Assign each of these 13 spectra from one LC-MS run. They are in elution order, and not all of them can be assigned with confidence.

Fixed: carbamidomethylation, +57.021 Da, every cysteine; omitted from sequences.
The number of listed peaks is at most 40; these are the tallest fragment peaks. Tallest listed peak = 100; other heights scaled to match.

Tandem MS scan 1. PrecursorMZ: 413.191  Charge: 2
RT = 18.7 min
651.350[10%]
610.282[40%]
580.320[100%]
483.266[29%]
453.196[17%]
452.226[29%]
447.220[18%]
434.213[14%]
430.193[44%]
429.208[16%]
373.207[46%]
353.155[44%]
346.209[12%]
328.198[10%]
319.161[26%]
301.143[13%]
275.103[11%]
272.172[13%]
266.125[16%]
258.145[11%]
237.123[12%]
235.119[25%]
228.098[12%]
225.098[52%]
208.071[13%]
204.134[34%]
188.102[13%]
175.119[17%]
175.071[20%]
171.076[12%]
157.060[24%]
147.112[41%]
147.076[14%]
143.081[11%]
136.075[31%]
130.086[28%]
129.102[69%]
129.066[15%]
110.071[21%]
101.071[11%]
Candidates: {"NTYQDGK": "95%"}
Matched peaks:
101.071 → Q immonium
129.102 → y1-H2O
130.086 → y1-NH3
136.075 → Y immonium
147.112 → y1
188.102 → a2
204.134 → y2
319.161 → y3
429.208 → y4-H2O
430.193 → y4-NH3
447.220 → y4
610.282 → y5

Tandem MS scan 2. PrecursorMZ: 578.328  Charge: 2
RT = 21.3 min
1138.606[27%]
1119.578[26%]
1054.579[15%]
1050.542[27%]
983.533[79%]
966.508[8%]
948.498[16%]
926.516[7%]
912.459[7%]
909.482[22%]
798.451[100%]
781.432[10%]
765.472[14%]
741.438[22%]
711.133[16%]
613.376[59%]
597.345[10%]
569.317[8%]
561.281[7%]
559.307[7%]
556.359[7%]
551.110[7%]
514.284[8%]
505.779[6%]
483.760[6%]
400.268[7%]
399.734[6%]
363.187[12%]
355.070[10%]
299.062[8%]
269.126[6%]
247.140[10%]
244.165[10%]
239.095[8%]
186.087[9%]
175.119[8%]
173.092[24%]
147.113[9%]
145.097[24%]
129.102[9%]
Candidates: unknown

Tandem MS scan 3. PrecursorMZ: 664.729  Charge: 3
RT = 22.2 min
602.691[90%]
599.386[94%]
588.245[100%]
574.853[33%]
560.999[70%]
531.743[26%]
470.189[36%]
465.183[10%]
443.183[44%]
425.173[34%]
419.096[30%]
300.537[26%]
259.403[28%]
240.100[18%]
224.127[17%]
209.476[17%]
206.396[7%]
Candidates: unknown

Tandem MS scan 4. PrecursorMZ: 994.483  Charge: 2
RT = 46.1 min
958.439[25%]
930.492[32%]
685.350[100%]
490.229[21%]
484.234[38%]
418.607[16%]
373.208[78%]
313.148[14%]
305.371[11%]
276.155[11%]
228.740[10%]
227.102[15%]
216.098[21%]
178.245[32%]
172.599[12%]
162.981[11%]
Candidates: {"ALQNTSINTSGSEPSQPEK": "60%"}
Matched peaks:
216.098 → internal-NT
227.102 → internal-EP
276.155 → y2
313.148 → internal-PSQ
373.208 → y3
484.234 → y4-NH3
685.350 → y6
958.439 → y9

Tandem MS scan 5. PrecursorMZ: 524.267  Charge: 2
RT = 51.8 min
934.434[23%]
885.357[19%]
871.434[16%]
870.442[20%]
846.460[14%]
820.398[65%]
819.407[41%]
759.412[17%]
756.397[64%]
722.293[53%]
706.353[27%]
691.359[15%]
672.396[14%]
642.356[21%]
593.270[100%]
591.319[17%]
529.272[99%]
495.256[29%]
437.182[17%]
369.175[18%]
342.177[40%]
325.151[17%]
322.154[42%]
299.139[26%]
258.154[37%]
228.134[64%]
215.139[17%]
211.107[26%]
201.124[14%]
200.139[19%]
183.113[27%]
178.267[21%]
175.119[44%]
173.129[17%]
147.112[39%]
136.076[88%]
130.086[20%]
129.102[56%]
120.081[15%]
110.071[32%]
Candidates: {"LNNLGVDM(ox)R": "99%"}
Matched peaks:
175.119 → y1
200.139 → a2
211.107 → b2-NH3
228.134 → b2
258.154 → y2-CH4SO
322.154 → y2
325.151 → b3-NH3
342.177 → b3
437.182 → y3
495.256 → b5-NH3
529.272 → y5-CH4SO
593.270 → y5
642.356 → y6-CH4SO
706.353 → y6
756.397 → y7-CH4SO
820.398 → y7
870.442 → y8-CH4SO
934.434 → y8

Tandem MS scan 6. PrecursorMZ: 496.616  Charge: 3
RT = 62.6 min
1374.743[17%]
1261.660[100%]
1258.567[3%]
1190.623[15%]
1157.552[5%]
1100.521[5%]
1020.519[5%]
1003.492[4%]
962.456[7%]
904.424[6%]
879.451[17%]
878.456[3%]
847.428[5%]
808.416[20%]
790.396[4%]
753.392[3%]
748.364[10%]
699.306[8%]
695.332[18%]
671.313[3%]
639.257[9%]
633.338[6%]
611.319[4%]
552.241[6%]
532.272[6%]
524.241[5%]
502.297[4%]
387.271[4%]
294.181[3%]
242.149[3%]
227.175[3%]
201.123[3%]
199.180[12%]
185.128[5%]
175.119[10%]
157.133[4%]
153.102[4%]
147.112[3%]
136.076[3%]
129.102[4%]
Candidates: {"IIAGIVNYERPSR": "90%"}
Matched peaks:
136.076 → Y immonium
157.133 → internal-IA-CO
175.119 → y1
185.128 → internal-IA
199.180 → a2
227.175 → b2
242.149 → internal-IAG
904.424 → y7-NH3
1003.492 → y8-NH3
1020.519 → y8
1190.623 → y10
1261.660 → y11
1374.743 → y12

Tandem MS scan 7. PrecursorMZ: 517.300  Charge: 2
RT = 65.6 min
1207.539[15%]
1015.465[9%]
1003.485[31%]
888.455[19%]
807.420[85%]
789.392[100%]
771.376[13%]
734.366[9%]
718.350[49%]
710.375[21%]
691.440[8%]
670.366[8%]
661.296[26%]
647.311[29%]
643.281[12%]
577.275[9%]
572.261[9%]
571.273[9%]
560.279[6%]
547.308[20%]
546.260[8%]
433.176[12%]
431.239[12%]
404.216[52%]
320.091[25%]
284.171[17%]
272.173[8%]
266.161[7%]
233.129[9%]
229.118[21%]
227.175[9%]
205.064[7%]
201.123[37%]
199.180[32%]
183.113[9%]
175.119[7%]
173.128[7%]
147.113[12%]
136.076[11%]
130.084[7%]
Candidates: {"IIPYSLAEK": "80%"}
Matched peaks:
136.076 → Y immonium
147.113 → y1
199.180 → a2
227.175 → b2
404.216 → y7²⁺
547.308 → y5
710.375 → y6
807.420 → y7

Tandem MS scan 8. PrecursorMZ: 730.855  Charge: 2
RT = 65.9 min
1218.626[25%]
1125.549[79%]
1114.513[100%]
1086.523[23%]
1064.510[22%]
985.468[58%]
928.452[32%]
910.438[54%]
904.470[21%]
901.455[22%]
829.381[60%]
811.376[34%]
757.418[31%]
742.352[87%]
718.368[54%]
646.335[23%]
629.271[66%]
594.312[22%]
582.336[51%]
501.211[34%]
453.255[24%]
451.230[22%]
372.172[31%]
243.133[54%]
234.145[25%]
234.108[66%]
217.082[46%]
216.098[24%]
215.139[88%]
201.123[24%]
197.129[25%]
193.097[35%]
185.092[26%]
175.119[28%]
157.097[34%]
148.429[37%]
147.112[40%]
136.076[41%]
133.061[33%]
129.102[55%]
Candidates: not identified

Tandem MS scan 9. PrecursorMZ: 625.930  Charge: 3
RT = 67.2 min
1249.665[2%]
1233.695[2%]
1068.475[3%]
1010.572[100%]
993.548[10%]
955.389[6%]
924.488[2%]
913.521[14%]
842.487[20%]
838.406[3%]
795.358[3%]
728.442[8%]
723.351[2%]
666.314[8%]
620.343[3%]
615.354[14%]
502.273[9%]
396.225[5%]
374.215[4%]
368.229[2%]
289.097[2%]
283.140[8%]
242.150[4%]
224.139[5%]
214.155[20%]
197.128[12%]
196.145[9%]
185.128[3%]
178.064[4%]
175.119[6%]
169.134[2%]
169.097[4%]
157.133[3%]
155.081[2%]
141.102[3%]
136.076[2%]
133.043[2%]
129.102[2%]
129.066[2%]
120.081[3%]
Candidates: {"CQPGMSFLCEPCPHR": "90%"}
Matched peaks:
120.081 → F immonium
133.043 → a1
175.119 → y1
289.097 → b2
666.314 → y5
795.358 → y6
955.389 → y7
1068.475 → y8
Probable co-eluting peptide: QLPANLLQAQR [z=2] - b2 242.150, y3 374.215, y4 502.273, y5 615.354, y6 728.442, y7 842.487, y8 913.521, y9 1010.572

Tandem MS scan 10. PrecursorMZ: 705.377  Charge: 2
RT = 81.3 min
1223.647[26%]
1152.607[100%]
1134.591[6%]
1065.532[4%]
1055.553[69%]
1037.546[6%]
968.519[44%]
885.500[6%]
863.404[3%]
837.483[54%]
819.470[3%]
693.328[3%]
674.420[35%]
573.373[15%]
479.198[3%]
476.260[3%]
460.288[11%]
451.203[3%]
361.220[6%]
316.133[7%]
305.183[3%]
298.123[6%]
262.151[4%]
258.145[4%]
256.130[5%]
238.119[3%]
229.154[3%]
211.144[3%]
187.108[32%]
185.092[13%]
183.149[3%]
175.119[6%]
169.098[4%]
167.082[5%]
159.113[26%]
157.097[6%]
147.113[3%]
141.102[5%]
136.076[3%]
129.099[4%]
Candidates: {"SVAPSMYTLVVSR": "99%"}
Matched peaks:
136.076 → Y immonium
157.097 → internal-PS-CO
159.113 → a2
167.082 → internal-PS-H2O
169.098 → b2-H2O
175.119 → y1
185.092 → internal-PS
187.108 → b2
238.119 → internal-APS-H2O
256.130 → internal-APS
258.145 → b3
262.151 → y2
298.123 → internal-PSM-H2O
316.133 → internal-PSM
361.220 → y3
460.288 → y4
479.198 → internal-PSMY
573.373 → y5
674.420 → y6
693.328 → internal-PSMYTL
819.470 → y7-H2O
837.483 → y7
968.519 → y8
1037.546 → y9-H2O
1055.553 → y9
1134.591 → y10-H2O
1152.607 → y10
1223.647 → y11

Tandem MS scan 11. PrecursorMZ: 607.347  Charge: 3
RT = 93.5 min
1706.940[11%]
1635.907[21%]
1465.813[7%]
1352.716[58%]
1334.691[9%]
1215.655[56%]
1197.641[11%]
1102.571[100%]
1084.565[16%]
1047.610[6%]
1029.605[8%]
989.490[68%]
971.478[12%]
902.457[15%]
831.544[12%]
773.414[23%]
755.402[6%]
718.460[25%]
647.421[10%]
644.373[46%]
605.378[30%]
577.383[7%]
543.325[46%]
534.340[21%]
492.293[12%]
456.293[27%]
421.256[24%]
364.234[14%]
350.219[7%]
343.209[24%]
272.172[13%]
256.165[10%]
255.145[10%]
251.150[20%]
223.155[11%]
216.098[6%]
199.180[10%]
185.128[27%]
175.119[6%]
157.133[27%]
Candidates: {"LAAVIHIISEETSLAPR": "99%"}
Matched peaks:
157.133 → a2
175.119 → y1
185.128 → b2
223.155 → internal-IH-CO
251.150 → internal-IH
255.145 → y2-NH3
256.165 → b3
272.172 → y2
343.209 → y3
350.219 → internal-VIH
364.234 → internal-IHI
421.256 → internal-AVIH
456.293 → y4
543.325 → y5
577.383 → a6
605.378 → b6
644.373 → y6
718.460 → b7
755.402 → y7-H2O
773.414 → y7
831.544 → b8
902.457 → y8
971.478 → y9-H2O
989.490 → y9
1029.605 → b10-H2O
1047.610 → b10
1084.565 → y10-H2O
1102.571 → y10
1197.641 → y11-H2O
1215.655 → y11
1352.716 → y12
1465.813 → y13
1635.907 → y15
1706.940 → y16

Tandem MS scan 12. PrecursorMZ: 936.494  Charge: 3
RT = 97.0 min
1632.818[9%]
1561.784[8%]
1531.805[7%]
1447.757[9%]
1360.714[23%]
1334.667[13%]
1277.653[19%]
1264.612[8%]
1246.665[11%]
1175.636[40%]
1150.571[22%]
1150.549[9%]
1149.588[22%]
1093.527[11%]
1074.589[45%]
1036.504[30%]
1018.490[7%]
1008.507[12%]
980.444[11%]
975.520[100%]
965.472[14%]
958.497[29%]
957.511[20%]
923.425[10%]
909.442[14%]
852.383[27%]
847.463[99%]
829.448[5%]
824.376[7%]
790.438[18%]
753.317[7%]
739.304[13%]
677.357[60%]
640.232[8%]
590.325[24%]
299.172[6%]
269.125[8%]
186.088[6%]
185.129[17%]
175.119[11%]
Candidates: unassigned

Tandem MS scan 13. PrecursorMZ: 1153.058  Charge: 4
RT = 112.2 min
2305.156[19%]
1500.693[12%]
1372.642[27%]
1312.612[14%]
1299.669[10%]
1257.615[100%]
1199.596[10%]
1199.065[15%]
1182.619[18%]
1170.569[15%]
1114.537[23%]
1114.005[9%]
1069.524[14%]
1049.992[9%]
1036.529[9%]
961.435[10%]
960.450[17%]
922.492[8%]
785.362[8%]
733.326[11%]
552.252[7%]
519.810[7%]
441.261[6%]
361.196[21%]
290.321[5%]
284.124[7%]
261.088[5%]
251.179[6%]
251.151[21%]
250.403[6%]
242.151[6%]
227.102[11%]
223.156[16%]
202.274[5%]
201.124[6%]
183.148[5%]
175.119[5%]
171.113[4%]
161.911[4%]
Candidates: {"HLPYGFSPAVLPHPEYEYELGPEIMEIQDPTVQVEQDWR": "90%"}
Matched peaks:
171.113 → internal-AV
175.119 → y1
201.124 → internal-TV
223.156 → a2
227.102 → internal-PE
242.151 → internal-IQ
251.151 → b2
261.088 → internal-ME
284.124 → internal-GPE
361.196 → y2
733.326 → y5
960.450 → y7
1049.992 → y17-NH3²⁺
1069.524 → b10
1114.005 → b19²⁺
1170.569 → b20²⁺
1182.619 → b11
1199.065 → b21²⁺
1257.615 → y10
1372.642 → y11
1500.693 → y12

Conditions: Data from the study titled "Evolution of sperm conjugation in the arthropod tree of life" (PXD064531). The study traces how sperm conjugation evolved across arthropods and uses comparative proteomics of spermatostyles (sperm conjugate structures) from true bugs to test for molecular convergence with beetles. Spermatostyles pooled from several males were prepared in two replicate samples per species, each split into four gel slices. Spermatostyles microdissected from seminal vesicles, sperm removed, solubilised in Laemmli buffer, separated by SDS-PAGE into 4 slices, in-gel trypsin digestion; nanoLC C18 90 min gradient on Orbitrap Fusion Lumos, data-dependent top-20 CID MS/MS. Sample details: organism: Cuerna striata; material: spermatostyles (pooled from several males); extract: SDS-PAGE gel slice, in-gel tryptic digest; fraction: gel slice 2. Digested with trypsin. MS/MS acquired on Orbitrap Fusion Lumos.